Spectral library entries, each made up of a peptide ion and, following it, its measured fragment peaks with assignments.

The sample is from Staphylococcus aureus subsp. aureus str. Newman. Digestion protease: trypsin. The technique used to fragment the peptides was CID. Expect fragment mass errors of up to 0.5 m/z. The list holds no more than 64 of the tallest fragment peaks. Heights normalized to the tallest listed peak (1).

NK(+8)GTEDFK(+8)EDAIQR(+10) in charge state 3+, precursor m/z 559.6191
(512.90 1.00) (y8(2+));
(714.05 0.95) (y12(2+));
(653.39 0.26) (b6);
(550.67 0.25);
(548.01 0.24);
(741.46 0.20) (y6);
(524.94 0.18);
(542.45 0.18);
(705.08 0.11) (y12-H2O(2+));
(612.45 0.10) (y5);
(541.55 0.10);
(685.47 0.09) (y11(2+));
(497.41 0.09) (y4);
(636.37 0.08) (b6-NH3);
(521.56 0.08);
(551.39 0.07);
(635.19 0.06);
(835.46 0.06);
(513.88 0.06);
(284.19 0.05);
(543.37 0.05);
(591.04 0.05) (b10(2+));
(714.86 0.05);
(523.41 0.05);
(439.19 0.05);
(654.37 0.05) (b6 13C);
(800.49 0.04) (b7);
(515.05 0.04);
(742.44 0.04) (y6 13C);
(528.42 0.04);
(516.07 0.04);
(519.03 0.04);
(533.50 0.04) (b9(2+));
(522.20 0.04);
(217.11 0.04);
(548.71 0.04);
(426.30 0.03) (y3);
(234.15 0.03);
(570.49 0.03) (y9(2+));
(313.21 0.03) (y2);
(618.36 0.03);
(503.66 0.03);
(652.50 0.03);
(538.53 0.03);
(498.48 0.03) (y4 13C);
(786.92 0.03);
(731.66 0.03);
(934.63 0.02);
(801.47 0.02) (b7 13C);
(549.42 0.02);
(496.16 0.02);
(536.11 0.02);
(532.50 0.02);
(495.12 0.02);
(782.55 0.02);
(342.21 0.02);
(582.34 0.02);
(537.15 0.02);
(537.82 0.02);
(251.19 0.02) (b2);
(740.64 0.02);
(836.62 0.02);
(531.12 0.02);
(530.10 0.02)
Confidence in the match: almost certain

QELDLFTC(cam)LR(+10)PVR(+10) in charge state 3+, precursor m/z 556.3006
(705.40 1.00) (y11(2+));
(534.82 0.95) (y8(2+));
(591.28 0.87) (y9(2+));
(648.84 0.77) (y10(2+));
(550.23 0.62) (precursor-H2O(3+));
(613.04 0.59);
(851.58 0.54);
(426.26 0.42);
(544.40 0.40);
(461.24 0.38) (y7(2+));
(669.68 0.27);
(469.26 0.26) (b4-NH3);
(468.27 0.21) (b4-H2O);
(732.86 0.15) (b12-H2O(2+));
(261.06 0.14);
(591.92 0.13);
(614.01 0.13);
(470.53 0.11);
(547.11 0.10) (y4);
(582.33 0.10) (b5-NH3 or y9-H2O(2+));
(520.01 0.09);
(498.96 0.08);
(353.11 0.07);
(442.40 0.07);
(476.02 0.07);
(240.13 0.07) (b2-H2O);
(743.23 0.07);
(850.77 0.06);
(825.45 0.06);
(538.34 0.05);
(433.64 0.05);
(883.48 0.05);
(212.08 0.05);
(410.66 0.05);
(670.54 0.05);
(229.10 0.04);
(490.29 0.04);
(728.76 0.04);
(484.48 0.04);
(729.60 0.04);
(381.26 0.04) (y3);
(770.07 0.04) (y12(2+));
(581.41 0.04);
(423.24 0.04);
(535.70 0.04);
(604.04 0.04);
(233.04 0.04);
(539.27 0.04);
(718.83 0.04);
(354.21 0.04);
(639.80 0.04);
(741.95 0.03) (b12(2+));
(521.21 0.03);
(485.53 0.03);
(703.43 0.03);
(683.49 0.03);
(528.44 0.03);
(533.57 0.03);
(802.59 0.03);
(884.66 0.03);
(368.83 0.03);
(536.70 0.03);
(736.62 0.03);
(800.70 0.03)
Confidence in the match: almost certain

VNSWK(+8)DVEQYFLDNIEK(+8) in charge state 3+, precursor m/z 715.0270
(886.25 1.00) (y7);
(629.21 0.81) (b10(2+));
(965.42 0.78) (y15(2+));
(703.08 0.70) (b11(2+));
(739.49 0.66) (y6);
(995.17 0.63) (b16(2+));
(697.40 0.56);
(696.39 0.51);
(623.05 0.41);
(689.05 0.40);
(706.21 0.40);
(626.36 0.36) (y5);
(921.70 0.32) (b15-H2O(2+) or y14(2+));
(581.51 0.32);
(620.24 0.31);
(860.29 0.31);
(949.45 0.30);
(794.04 0.29);
(547.84 0.29) (b9(2+));
(685.27 0.29);
(1049.66 0.27) (y8);
(843.18 0.27);
(694.66 0.27);
(876.85 0.26);
(698.46 0.26);
(680.49 0.26);
(601.69 0.26);
(511.37 0.25) (y4);
(666.41 0.25);
(919.76 0.25);
(820.55 0.23);
(828.87 0.23) (y13(2+));
(792.10 0.22);
(692.58 0.22);
(367.42 0.22);
(922.68 0.22);
(701.40 0.22);
(686.17 0.21);
(609.21 0.21);
(684.00 0.21);
(651.76 0.20);
(580.40 0.20);
(891.11 0.20);
(620.90 0.20);
(656.52 0.20);
(865.92 0.19);
(679.72 0.19);
(930.71 0.19) (b15(2+));
(672.86 0.19);
(845.31 0.19);
(483.72 0.19) (b8(2+));
(676.31 0.19);
(671.45 0.19);
(913.44 0.19);
(990.51 0.19);
(766.45 0.19);
(1175.87 0.19);
(868.39 0.18);
(607.21 0.18);
(803.23 0.18);
(499.35 0.18);
(896.29 0.18);
(657.51 0.18);
(664.60 0.18)
Confidence in the match: almost certain